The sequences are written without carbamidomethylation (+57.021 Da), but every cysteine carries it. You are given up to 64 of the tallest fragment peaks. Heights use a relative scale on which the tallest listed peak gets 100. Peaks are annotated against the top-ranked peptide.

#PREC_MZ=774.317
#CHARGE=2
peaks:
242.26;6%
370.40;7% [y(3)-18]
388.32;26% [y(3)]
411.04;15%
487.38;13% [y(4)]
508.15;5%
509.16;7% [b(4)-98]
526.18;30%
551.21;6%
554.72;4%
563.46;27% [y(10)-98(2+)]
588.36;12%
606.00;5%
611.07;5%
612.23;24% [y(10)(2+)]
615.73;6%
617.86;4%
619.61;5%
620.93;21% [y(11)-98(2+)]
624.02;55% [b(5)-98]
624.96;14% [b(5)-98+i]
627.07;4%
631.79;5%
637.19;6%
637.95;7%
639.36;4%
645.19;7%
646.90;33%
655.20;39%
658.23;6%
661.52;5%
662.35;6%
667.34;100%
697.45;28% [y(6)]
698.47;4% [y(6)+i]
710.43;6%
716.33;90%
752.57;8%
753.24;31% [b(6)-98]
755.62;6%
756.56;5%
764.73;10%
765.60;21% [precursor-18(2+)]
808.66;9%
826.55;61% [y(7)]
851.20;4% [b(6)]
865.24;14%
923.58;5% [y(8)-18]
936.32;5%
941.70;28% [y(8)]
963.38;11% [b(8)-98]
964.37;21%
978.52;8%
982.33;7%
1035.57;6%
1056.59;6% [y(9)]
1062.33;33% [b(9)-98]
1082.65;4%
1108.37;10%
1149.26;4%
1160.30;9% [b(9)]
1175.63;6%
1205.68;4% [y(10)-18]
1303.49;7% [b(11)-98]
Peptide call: (ac)-S(ph)DS(ph)DDEPLVLKK (confidence 0.99)
Modified residues: acetylation on the N-terminus, phosphorylation on S1 and phosphorylation on S3 | Calculated monoisotopic mass: 1546.6205 Da | Share of listed intensity explained: 45% | Bond coverage: 7 of 11 | Precursor neutral mass: 1546.619 Da | Residues the ladder does not order: S1-D2, P7-L8, L10-K12

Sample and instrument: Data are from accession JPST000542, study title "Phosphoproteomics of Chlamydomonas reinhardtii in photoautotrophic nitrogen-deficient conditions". The study asks which phosphorylation events depend on the kinase TAR1 in Chlamydomonas reinhardtii under photoautotrophic nitrogen-deficient conditions with air containing 5% CO2. Wild type, the tar1-1 mutant and a third line (C1, probably a complemented line) were sampled at 0, 0.5 and 6 h, with four replicates each, for phosphoproteomics. Conditions of this sample: organism: Chlamydomonas reinhardtii; material: cells; genotype: wild type; medium: photoautotrophic, nitrogen-deficient, air with 5% CO2. Digestion of the proteins employed trypsin. Instrument | LTQ Orbitrap. Fragment m/z values are accurate only to about 0.5.